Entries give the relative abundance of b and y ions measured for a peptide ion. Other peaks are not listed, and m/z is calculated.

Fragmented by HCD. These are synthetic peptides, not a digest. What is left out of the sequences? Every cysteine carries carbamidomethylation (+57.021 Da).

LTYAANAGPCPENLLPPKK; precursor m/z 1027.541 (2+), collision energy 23
BEGIN PEAKS
275.208	31 <y2>
449.239	60 <b4>
469.313	1000 <y4>
582.397	41 <y5>
634.320	40 <b6>
705.357	148 <b7>
762.378	41 <b8>
803.424	79 <y15^2>
838.943	88 <y16^2>
920.475	110 <y17^2>
954.488	44 <b18^2>
970.999	36 <y18^2>
1035.620	74 <y9>
1292.703	201 <y11>
1349.725	444 <y12>
1420.762	152 <y13>
1472.684	61 <b14>
1534.805	96 <y14>
1585.768	319 <b15>
1605.842	76 <y15>
END PEAKS

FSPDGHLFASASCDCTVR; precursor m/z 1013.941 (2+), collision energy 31
BEGIN PEAKS
175.119	226 <y1>
274.187	41 <y2>
535.266	347 <y4>
641.268	334 <b6>
754.352	381 <b7>
762.340	130 <y13^2>
790.851	133 <y14^2>
810.323	61 <y6>
896.891	630 <y16^2>
901.420	152 <b8>
940.407	57 <y17^2>
968.392	294 <y8>
972.457	172 <b9>
1055.424	636 <y9>
1126.462	676 <y10>
1273.530	1000 <y11>
1386.614	479 <y12>
END PEAKS

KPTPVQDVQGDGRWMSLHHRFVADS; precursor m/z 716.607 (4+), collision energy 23
BEGIN PEAKS
106.050	274 <y1>
221.077	204 <y2>
226.155	465 <b2>
327.203	197 <b3>
383.708	223 <b7^2>
416.209	256 <y7^2>
484.738	218 <y8^2>
566.948	972 <y14^3>
678.339	431 <b18^3>
689.857	239 <b13^2>
694.352	195 <y6>
700.006	572 <y18^3>
766.409	344 <b7>
776.059	181 <b20^3>
831.411	338 <y7>
846.408	1000 <y22^3>
858.104	186 <b22^3>
880.091	515 <y23^3>
891.933	173 <b16^2>
907.431	223 <y15^2>
912.442	606 <y24^3>
920.126	427 <b24^3>
935.942	279 <y16^2>
948.475	556 <b17^2>
999.971	196 <y17^2>
1017.005	326 <b18^2>
1165.585	212 <b11>
END PEAKS

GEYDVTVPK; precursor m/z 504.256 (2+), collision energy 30
BEGIN PEAKS
147.113	141 <y1>
187.071	260 <b2>
244.166	1000 <y2>
343.234	86 <y3>
350.135	36 <b3>
411.224	46 <y7^2>
444.282	87 <y4>
465.162	46 <b4>
543.350	163 <y5>
564.230	23 <b5>
658.377	217 <y6>
665.278	18 <b6>
821.440	193 <y7>
END PEAKS

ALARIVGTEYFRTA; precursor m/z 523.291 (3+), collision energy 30
BEGIN PEAKS
185.128	189 <b2>
191.103	33 <y2>
247.640	43 <y4^2>
329.171	105 <y5^2>
347.204	156 <y3>
412.267	68 <b4>
494.272	694 <y4>
525.351	180 <b5>
624.419	228 <b6>
656.854	58 <y11^2>
657.336	954 <y5>
681.441	309 <b7>
692.373	1000 <y12^2>
739.909	143 <b13^2>
748.915	140 <y13^2>
782.488	210 <b8>
786.378	304 <y6>
911.531	275 <b9>
944.447	175 <y8>
END PEAKS

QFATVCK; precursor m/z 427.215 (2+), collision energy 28
BEGIN PEAKS
147.113	250 <y1>
276.134	283 <b2>
307.143	413 <y2>
347.171	55 <b3>
363.186	217 <y6^2>
406.212	215 <y3>
507.260	714 <y4>
578.297	1000 <y5>
725.365	263 <y6>
END PEAKS

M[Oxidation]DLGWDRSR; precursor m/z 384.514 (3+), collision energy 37
BEGIN PEAKS
175.119	728 <y1>
209.630	688 <y3^2>
262.151	308 <y2>
263.070	47 <b2>
267.143	194 <y4^2>
360.183	201 <y5^2>
388.694	1000 <y6^2>
418.252	43 <y3>
445.236	359 <y7^2>
502.749	91 <y8^2>
533.279	29 <y4>
END PEAKS

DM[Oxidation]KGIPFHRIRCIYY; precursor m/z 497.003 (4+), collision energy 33
BEGIN PEAKS
182.081	553 <y1>
224.597	9 <b4^2>
263.070	107 <b2>
329.665	16 <b6^2>
345.145	47 <y2>
391.165	53 <b3>
448.186	180 <b4>
475.580	250 <y10^3>
509.927	84 <b12^3>
522.276	20 <y7^2>
532.282	54 <y12^3>
547.622	100 <b13^3>
561.270	132 <b5>
574.980	49 <y13^3>
590.806	333 <y8^2>
601.976	74 <b14^3>
623.992	38 <y14^3>
664.340	359 <y9^2>
712.866	1000 <y10^2>
797.919	40 <y12^2>
END PEAKS

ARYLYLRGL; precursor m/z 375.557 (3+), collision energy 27
BEGIN PEAKS
132.102	36 <y1>
228.146	254 <b2>
345.224	312 <y3>
391.209	477 <b3>
458.309	1000 <y4>
504.293	558 <b4>
621.372	597 <y5>
667.356	91 <b5>
END PEAKS

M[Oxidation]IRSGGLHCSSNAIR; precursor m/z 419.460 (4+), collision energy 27
BEGIN PEAKS
144.605	32 <y2^2>
175.119	788 <y1>
180.124	31 <y3^2>
288.203	965 <y2>
290.153	27 <b8^3>
343.497	45 <b9^3>
359.240	1000 <y3>
366.197	53 <b7^2>
404.193	142 <y7^2>
434.727	164 <b8^2>
472.237	274 <y13^3>
472.722	96 <y8^2>
473.283	898 <y4>
504.260	200 <b4>
509.932	314 <y14^3>
514.742	197 <b9^2>
529.264	51 <y9^2>
558.258	260 <b10^2>
560.315	623 <y5>
601.774	140 <b11^2>
618.303	95 <b6>
629.802	39 <y12^2>
647.347	563 <y6>
658.795	319 <b12^2>
731.387	207 <b7>
807.378	197 <y7>
868.446	54 <b8>
END PEAKS

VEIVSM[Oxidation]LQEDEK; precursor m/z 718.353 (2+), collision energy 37
BEGIN PEAKS
147.113	67 <y1>
229.118	1000 <b2>
276.155	104 <y2>
342.202	169 <b3>
391.182	86 <y3>
441.271	6 <b4>
498.221	7 <y8^2>
520.225	115 <y4>
648.284	90 <y5>
675.338	4 <b6>
761.368	129 <y6>
908.403	27 <y7>
995.435	136 <y8>
1094.503	58 <y9>
1207.588	17 <y10>
END PEAKS

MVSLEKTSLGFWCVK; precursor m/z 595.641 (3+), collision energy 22
BEGIN PEAKS
147.113	8 <y1>
231.116	182 <b2>
296.649	2 <y4^2>
318.148	16 <b3>
370.183	11 <y5^2>
398.694	11 <y6^2>
406.212	11 <y3>
431.232	2 <b4>
438.728	2 <b8^2>
455.236	12 <y7^2>
495.270	8 <b9^2>
523.781	2 <b10^2>
560.275	7 <b5>
592.291	51 <y4>
597.315	5 <b11^2>
613.324	15 <y10^2>
677.845	39 <y11^2>
734.387	52 <y12^2>
739.360	26 <y5>
777.903	1000 <y13^2>
789.417	2 <b7>
796.381	84 <y6>
827.437	139 <y14^2>
876.450	14 <b8>
909.465	10 <y7>
989.534	8 <b9>
996.497	8 <y8>
1046.555	9 <b10>
1097.545	10 <y9>
1225.640	2 <y10>
END PEAKS

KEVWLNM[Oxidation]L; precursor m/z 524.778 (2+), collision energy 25
BEGIN PEAKS
132.102	181 <y1>
258.145	55 <b2>
279.137	373 <y2>
328.692	29 <b5^2>
357.213	488 <b3>
385.713	186 <b6^2>
393.180	461 <y3>
459.231	1000 <b7^2>
506.264	207 <y4>
543.293	330 <b4>
656.377	451 <b5>
692.344	252 <y5>
770.420	431 <b6>
791.412	27 <y6>
917.455	312 <b7>
END PEAKS

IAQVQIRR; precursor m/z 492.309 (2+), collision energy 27
BEGIN PEAKS
175.119	1000 <y1>
185.128	393 <b2>
313.187	342 <b3>
331.220	134 <y2>
336.219	116 <y5^2>
412.255	90 <b4>
435.767	582 <y7^2>
444.304	59 <y3>
572.363	174 <y4>
671.431	129 <y5>
809.499	512 <b7>
END PEAKS